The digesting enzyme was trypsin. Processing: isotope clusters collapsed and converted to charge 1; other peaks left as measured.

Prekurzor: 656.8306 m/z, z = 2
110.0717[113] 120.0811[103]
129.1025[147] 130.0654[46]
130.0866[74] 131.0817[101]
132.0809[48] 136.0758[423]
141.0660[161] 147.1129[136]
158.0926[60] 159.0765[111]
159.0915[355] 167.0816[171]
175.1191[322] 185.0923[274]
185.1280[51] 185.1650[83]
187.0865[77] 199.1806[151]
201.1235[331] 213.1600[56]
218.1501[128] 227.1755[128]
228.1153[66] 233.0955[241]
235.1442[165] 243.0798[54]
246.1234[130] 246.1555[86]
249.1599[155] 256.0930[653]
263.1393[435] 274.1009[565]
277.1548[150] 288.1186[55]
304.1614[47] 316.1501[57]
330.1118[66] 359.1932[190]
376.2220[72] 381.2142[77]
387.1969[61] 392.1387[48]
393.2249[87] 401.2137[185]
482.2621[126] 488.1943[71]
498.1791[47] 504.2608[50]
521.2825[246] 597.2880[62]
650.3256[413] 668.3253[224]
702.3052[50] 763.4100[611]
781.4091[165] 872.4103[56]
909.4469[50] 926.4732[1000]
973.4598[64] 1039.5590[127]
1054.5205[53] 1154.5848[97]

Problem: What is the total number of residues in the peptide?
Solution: Residues: 11.

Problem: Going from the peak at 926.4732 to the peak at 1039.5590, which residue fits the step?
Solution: With a residue mass of 113.0841, leucine or isoleucine (L/I) matches the gap of 113.0858.

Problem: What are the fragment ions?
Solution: {"y1": 175.1191, "y2": 246.1555, "y3": 393.2249, "y4": 521.2825, "y5": 650.3256, "y6": 763.4100, "y7": 926.4732, "y8": 1039.5590, "y9": 1154.5848, "b2": 159.0765, "b3": 274.1009, "y1-17": 158.0926, "y4-17": 504.2608, "y7-17": 909.4469, "b2-18": 141.0660, "b3-18": 256.0930, "a2": 131.0817, "internal IY-28": 249.1599, "internal IY": 277.1548, "internal SDI": 316.1501, "immonium F": 120.0811, "immonium Y": 136.0758}

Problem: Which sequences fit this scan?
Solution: ASDIYLEQFAR
Estimated probability: 0.99

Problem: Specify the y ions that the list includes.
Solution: y1, y2, y3, y4, y5, y6, y7, y8 and y9.